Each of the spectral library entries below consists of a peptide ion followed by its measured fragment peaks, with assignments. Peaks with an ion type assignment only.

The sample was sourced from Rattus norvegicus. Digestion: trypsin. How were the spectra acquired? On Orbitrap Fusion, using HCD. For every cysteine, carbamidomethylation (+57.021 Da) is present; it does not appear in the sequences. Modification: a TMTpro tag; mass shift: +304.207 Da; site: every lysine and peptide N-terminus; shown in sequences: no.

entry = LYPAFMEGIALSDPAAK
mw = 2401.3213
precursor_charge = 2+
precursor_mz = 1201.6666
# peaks
284.124; 0.04 "int DPA"
305.215; 0.25 "whole tag"
316.165; 0.07 "int PAF"
390.304; 0.23 "a1"
418.299; 0.78 "b1"
451.320; 0.37 "y1"
522.357; 0.17 "y2"
553.366; 0.09 "a2"
576.248; 0.04 "int PAFME"
581.362; 0.61 "b2"
633.270; 0.06 "int PAFMEG"
690.447; 1.00 "y4"
749.451; 0.14 "b4"
805.475; 0.07 "y5"
868.526; 0.05 "a5"
892.505; 0.11 "y6"
896.520; 0.15 "b5"
1005.588; 0.04 "y7"
1027.560; 0.08 "b6"
1076.627; 0.07 "y8"
1156.603; 0.06 "b7"
1213.625; 0.09 "b8"
1326.706; 0.05 "b9"
How sure: 99%

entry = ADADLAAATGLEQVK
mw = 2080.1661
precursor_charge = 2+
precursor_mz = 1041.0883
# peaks
305.214; 0.26 "whole tag"
348.257; 0.12 "a1"
376.252; 0.29 "b1"
451.320; 0.99 "y1"
491.279; 0.55 "b2"
550.388; 0.41 "y2"
562.315; 0.13 "b3"
661.420; 0.10 "y3-NH3"
677.342; 1.00 "b4"
678.447; 0.32 "y3"
762.431; 0.09 "a5"
790.426; 0.46 "b5"
807.489; 0.23 "y4"
861.463; 0.68 "b6"
920.573; 0.09 "y5"
932.500; 0.53 "b7"
977.595; 0.24 "y6"
1003.537; 0.36 "b8"
1078.642; 0.24 "y7"
1086.575; 0.07 "b9-H2O"
1104.585; 0.09 "b9"
1149.679; 0.21 "y8"
1161.607; 0.09 "b10"
1220.716; 0.18 "y9"
1274.691; 0.11 "b11"
1291.749; 0.06 "y10"
1403.730; 0.09 "b12"
1531.787; 0.08 "b13"
How sure: 99%

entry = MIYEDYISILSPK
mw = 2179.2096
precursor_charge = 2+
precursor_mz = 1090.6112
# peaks
136.076; 0.16 "Imm-Y"
305.215; 0.39 "whole tag"
436.255; 0.62 "b1"
451.320; 0.63 "y1"
548.373; 1.00 "y2"
549.339; 0.42 "b2"
635.404; 0.38 "y3"
748.489; 0.20 "y4"
841.444; 0.14 "b4"
948.603; 0.14 "y6"
956.471; 0.60 "b5"
1119.534; 0.30 "b6"
1232.620; 0.25 "b7"
1319.655; 0.20 "b8"
How sure: 99%

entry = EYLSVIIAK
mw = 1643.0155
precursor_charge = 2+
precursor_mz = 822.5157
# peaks
136.075; 0.10 "Imm-Y"
305.214; 0.68 "whole tag"
406.262; 0.19 "a1"
434.257; 0.74 "b1"
451.320; 1.00 "y1"
522.357; 0.75 "y2"
569.325; 0.19 "a2"
597.320; 0.64 "b2"
618.414; 0.11 "y3-NH3"
635.441; 0.54 "y3"
682.409; 0.18 "a3"
710.404; 0.51 "b3"
748.525; 0.44 "y4"
779.425; 0.28 "b4-H2O"
797.436; 0.64 "b4"
847.595; 0.16 "y5"
868.509; 0.14 "a5"
878.494; 0.42 "b5-H2O"
896.504; 0.58 "b5"
934.626; 0.21 "y6"
1009.588; 0.74 "b6"
1122.672; 0.31 "b7"
1193.707; 0.13 "b8"
How sure: 99%